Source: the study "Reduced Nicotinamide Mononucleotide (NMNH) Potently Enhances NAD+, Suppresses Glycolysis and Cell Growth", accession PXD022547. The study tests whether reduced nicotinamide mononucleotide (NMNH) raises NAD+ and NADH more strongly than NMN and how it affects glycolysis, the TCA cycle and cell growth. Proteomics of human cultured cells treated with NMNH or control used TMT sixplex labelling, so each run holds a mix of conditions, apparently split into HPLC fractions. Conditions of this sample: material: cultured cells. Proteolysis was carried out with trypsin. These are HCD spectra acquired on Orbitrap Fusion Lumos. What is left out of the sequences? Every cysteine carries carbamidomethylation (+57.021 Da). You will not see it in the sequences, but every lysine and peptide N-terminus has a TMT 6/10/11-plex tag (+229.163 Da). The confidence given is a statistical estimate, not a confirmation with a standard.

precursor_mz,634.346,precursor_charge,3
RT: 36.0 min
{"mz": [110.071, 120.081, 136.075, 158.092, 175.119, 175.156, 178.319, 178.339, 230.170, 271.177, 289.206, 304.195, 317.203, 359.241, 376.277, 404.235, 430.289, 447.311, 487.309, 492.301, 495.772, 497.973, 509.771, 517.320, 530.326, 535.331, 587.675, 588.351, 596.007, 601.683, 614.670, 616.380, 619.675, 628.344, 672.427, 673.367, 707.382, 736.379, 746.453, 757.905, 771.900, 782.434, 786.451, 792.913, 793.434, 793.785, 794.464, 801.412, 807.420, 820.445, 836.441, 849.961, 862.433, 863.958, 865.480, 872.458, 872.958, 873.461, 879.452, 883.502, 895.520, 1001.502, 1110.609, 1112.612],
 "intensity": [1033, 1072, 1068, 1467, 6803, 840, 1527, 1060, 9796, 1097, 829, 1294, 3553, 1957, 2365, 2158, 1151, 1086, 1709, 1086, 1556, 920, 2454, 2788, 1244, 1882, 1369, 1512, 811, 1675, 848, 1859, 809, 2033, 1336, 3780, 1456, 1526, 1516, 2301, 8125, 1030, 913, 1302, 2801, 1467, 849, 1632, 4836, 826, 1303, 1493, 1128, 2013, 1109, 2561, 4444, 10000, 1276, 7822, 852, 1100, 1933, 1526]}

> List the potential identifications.
SIGTCNRPLGAGEALR, 99%

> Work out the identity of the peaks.
175.12: y1; 359.24: y3; 673.37: y7; 786.45: y8; 883.50: y9; 736.38: y14(2+); 792.91: y15(2+); 317.20: b1; 430.29: b2; 487.31: b3; 588.35: b4; 862.43: b6; 509.77: b7(2+); 707.38: b12(2+); 771.90: b13(2+); 807.42: b14(2+); 863.96: b15(2+); 158.09: y1-17; 271.18: y2-17; 865.48: y9-18; 1001.50: b7-17; 289.21: a1; 628.34: prec-18(3+); 230.17: intact tag

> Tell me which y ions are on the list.
y1, y3, y7, y8, y9, y14 and y15.

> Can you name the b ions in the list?
b1, b2, b3, b4, b6, b7, b12, b13, b14 and b15.